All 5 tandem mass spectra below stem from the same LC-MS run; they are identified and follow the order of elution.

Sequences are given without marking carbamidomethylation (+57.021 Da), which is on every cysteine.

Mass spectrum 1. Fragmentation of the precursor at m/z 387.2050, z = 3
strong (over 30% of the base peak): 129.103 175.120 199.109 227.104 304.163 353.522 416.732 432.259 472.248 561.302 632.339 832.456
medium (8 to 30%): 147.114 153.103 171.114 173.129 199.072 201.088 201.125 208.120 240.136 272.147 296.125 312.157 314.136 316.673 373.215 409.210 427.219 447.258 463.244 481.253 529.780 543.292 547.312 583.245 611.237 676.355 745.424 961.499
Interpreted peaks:
- 171.114: a2
- 173.129: int. SL-CO
- 175.120: y1
- 199.109: b2
- 201.088: int. AE
- 201.125: int. SL
- 208.120: y3-NH3++
- 227.104: int. PE
- 272.147: y4-H2O++
- 296.125: int. PES-H2O
- 304.163: y2
- 314.136: int. PES
- 316.673: y5++
- 353.522: y9+++
- 373.215: y6++
- 416.732: y7++
- 427.219: int. PESL
- 432.259: y3
- 472.248: y8-H2O++
- 481.253: y8++
- 529.780: y9++
- 543.292: y4-H2O
- 561.302: y4
- 632.339: y5
- 745.424: y6
- 832.456: y7
- 961.499: y8
Peptide candidates:
1. TPESLAEKER [very high]
Bond coverage: 9 of 9

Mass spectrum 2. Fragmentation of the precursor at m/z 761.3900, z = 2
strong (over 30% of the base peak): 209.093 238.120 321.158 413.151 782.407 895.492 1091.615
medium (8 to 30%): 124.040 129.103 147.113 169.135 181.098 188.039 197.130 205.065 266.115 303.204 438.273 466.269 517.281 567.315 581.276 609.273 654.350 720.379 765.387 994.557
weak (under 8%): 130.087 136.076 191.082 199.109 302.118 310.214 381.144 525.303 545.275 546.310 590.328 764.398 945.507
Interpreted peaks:
- 129.103: y1-H2O
- 130.087: y1-NH3
- 136.076: Imm-Y
- 147.113: y1
- 169.135: int. PV-CO
- 197.130: int. PV
- 199.109: a2
- 205.065: int. GM(+15.99)
- 209.093: b2-H2O
- 266.115: b3-H2O
- 302.118: int. PGM(+15.99)
- 303.204: y3
- 310.214: int. PVI
- 413.151: b4-H2O
- 438.273: int. PVIQ
- 466.269: y4
- 525.303: int. PVIQS
- 546.310: y10++
- 567.315: y5
- 609.273: b6-H2O
- 654.350: y6
- 764.398: y7-H2O
- 765.387: y7-NH3
- 782.407: y7
- 895.492: y8
- 994.557: y9
- 1091.615: y10
Peptide candidates:
1. EPGM(+15.99)PVIQSTYGVK [very high]
Bond coverage: 9 of 13
Protein match: Transcription factor SOX-5 (SOX5, P35711)
Taxon: Homo sapiens

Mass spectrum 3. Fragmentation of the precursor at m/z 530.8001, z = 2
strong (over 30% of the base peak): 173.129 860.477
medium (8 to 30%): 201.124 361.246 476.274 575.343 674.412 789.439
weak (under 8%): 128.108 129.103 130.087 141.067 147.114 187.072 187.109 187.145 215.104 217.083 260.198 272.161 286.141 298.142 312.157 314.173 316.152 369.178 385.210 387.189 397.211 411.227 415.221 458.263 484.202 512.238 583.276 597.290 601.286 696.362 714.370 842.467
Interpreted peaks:
- 129.103: y1-H2O
- 130.087: y1-NH3
- 147.114: y1
- 173.129: a2
- 187.072: int. AD
- 187.109: int. DV-CO
- 201.124: b2
- 215.104: int. DV
- 217.083: int. DT
- 260.198: y2
- 272.161: b3
- 286.141: int. ADV
- 298.142: int. VDT-H2O
- 314.173: int. DVV
- 316.152: int. VDT
- 361.246: y3
- 369.178: b4-H2O
- 385.210: int. ADVV
- 387.189: b4
- 415.221: int. VVDT
- 458.263: y4-H2O
- 476.274: y4
- 575.343: y5
- 674.412: y6
- 789.439: y7
- 842.467: y8-H2O
- 860.477: y8
Peptide candidates:
1. SLADVVDTLK [very high]
Bond coverage: 8 of 9

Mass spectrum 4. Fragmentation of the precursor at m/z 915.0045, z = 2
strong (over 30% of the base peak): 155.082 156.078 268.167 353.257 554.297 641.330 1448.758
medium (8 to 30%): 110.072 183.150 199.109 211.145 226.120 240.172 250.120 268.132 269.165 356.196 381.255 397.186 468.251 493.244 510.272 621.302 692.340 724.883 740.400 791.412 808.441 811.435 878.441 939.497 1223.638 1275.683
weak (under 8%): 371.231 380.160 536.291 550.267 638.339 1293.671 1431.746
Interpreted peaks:
- 110.072: Imm-H
- 155.082: int. PG
- 156.078: y1
- 183.150: a2
- 199.109: int. PT
- 211.145: b2
- 226.120: int. PQ
- 240.172: a3
- 268.167: b3
- 269.165: y2
- 353.257: a4
- 356.196: y3
- 381.255: b4
- 397.186: int. PQGN
- 510.272: int. PQGNL
- 536.291: y5-H2O
- 554.297: y5
- 641.330: y6
- 724.883: y15++
- 740.400: y7
- 811.435: y8
- 939.497: y10
- 1223.638: y13
- 1431.746: y15-NH3
- 1448.758: y15
Peptide candidates:
1. LPGIPQGNLGAAVSPTSIH [very high]
Bond coverage: 12 of 18
Protein match: Transcription factor SOX-5 (SOX5, P35711)
Taxon: Homo sapiens

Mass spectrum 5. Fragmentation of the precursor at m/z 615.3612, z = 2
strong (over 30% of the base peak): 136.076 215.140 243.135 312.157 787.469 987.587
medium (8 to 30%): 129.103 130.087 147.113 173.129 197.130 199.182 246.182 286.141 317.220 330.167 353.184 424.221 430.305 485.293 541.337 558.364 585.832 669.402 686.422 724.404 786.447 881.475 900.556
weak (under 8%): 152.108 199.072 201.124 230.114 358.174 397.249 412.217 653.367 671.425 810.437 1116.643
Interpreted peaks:
- 129.103: y1-H2O
- 130.087: y1-NH3
- 147.113: y1
- 173.129: int. SL-CO
- 201.124: int. SL
- 215.140: a2
- 230.114: int. TQ
- 243.135: b2
- 246.182: y2
- 312.157: b3-H2O
- 317.220: y3
- 330.167: b3
- 358.174: int. TQQ
- 430.305: y4
- 485.293: y9-H2O++
- 541.337: y5-NH3
- 558.364: y5
- 669.402: y6-NH3
- 686.422: y6
- 787.469: y7
- 900.556: y8
- 987.587: y9
Peptide candidates:
1. LESLTQQLAVK [very high]
Bond coverage: 9 of 10
Protein match: Transcription factor SOX-5 (SOX5, P35711)
Taxon: Homo sapiens

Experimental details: The sample is from Homo sapiens. The spectra were recorded with HCD fragmentation.